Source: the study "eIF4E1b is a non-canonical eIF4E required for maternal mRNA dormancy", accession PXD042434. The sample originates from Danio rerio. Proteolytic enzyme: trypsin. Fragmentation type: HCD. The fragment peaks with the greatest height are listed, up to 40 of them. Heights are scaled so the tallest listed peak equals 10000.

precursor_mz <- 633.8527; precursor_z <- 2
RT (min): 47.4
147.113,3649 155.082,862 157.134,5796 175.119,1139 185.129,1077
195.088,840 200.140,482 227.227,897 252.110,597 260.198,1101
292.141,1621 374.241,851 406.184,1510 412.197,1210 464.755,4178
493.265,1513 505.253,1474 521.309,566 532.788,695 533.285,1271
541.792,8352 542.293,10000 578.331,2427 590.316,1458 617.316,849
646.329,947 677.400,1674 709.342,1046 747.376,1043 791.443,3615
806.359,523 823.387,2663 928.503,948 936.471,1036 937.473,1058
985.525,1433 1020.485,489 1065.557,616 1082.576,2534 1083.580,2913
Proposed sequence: ALPGHNVGFNIK, probability 99%
Mods: none
Theoretical neutral mass: 1265.6881 Da
Precursor error: +2.2 ppm
Source protein: Elongation factor 1-alpha (eef1a1l3, Q7ZWA1)
Termini: one end was not made by the enzyme
Identified fragments: {"y1": 147.11, "PG internal": 155.08, "a2": 157.13, "b2": 185.13, "GH internal": 195.09, "HN internal": 252.11, "y2": 260.20, "PGH internal": 292.14, "y3": 374.24, "PGHN internal": 406.18, "y8 2+": 464.76, "y9 2+": 493.27, "PGHNV internal": 505.25, "y4": 521.31, "y10 2+": 541.79, "y10 2+ iso1": 542.29, "y5": 578.33, "y6": 677.40, "y7": 791.44, "y8": 928.50, "y9": 985.53, "y10-NH3": 1065.56, "y10": 1082.58, "y10 iso1": 1083.58}